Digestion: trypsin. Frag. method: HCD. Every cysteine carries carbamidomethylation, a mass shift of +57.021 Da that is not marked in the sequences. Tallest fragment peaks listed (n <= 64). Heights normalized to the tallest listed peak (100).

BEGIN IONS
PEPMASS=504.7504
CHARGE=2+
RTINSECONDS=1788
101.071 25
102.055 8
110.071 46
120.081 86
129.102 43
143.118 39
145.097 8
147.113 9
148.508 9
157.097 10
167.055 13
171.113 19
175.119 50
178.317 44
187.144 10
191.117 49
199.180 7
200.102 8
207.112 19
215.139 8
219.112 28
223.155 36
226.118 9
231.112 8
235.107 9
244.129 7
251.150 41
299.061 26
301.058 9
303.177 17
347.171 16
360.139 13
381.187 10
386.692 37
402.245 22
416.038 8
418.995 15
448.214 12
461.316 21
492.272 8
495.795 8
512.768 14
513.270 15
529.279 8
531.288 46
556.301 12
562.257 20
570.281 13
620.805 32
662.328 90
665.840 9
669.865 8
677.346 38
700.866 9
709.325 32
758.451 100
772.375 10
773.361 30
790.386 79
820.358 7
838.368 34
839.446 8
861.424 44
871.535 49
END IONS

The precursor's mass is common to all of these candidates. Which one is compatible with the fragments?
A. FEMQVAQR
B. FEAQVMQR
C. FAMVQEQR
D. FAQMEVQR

Candidate D, FAQMEVQR. The b and y ion matches total 3 for A, 3 for B, 5 for C and 9 for D.

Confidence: very strong, 99%
Explained peaks: 101.071 immonium Q, 102.055 immonium E, 120.081 immonium F, 175.119 y1, 191.117 a2, 219.112 b2, 303.177 y2, 347.171 b3, 386.692 y6-H2O 2+, 402.245 y3, 531.288 y4, 662.328 y5, 772.375 y6-H2O, 773.361 y6-NH3, 790.386 y6, 861.424 y7